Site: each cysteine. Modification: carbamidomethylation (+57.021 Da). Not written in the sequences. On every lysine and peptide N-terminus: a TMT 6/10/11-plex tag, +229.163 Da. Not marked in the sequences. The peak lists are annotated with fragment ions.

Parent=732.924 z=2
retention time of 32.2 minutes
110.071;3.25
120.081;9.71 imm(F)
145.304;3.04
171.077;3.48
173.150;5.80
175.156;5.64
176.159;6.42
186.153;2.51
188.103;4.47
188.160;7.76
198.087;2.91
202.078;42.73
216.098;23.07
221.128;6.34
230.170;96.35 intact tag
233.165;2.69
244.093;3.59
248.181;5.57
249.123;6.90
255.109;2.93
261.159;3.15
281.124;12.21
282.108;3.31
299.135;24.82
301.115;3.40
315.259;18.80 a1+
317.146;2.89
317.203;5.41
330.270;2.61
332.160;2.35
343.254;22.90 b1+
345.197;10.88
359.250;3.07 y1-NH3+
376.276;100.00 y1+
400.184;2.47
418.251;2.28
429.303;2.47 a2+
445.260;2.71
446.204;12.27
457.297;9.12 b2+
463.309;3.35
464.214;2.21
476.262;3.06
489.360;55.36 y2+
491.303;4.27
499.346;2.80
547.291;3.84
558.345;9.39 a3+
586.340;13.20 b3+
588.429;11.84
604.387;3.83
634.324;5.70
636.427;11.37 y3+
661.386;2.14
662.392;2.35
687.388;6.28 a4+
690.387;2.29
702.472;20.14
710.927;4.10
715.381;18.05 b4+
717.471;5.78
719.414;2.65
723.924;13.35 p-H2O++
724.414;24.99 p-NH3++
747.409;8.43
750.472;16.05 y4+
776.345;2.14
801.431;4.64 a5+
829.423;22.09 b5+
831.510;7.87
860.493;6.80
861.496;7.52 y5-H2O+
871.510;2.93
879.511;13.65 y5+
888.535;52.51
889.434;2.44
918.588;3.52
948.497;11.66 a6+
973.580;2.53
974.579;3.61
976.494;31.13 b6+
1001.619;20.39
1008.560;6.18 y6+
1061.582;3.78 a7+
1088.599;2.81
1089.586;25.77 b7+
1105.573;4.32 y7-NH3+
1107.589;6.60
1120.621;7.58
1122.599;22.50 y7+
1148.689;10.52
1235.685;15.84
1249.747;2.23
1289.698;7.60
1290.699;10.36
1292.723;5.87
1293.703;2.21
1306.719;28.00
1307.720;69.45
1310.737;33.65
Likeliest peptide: INEENFLK
Confidence: possible, 50%
Next best: LNEENFIK (possible, 50%)

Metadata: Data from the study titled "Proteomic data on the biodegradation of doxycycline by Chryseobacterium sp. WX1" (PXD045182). In terms of species, the sample is from Chryseobacterium sp. P567. The sample: strain: WX1; material: cells; time: 24 h; medium: doxycycline degradation medium. Digested with trypsin. MS/MS on Orbitrap Exploris 480, fragmentation by HCD.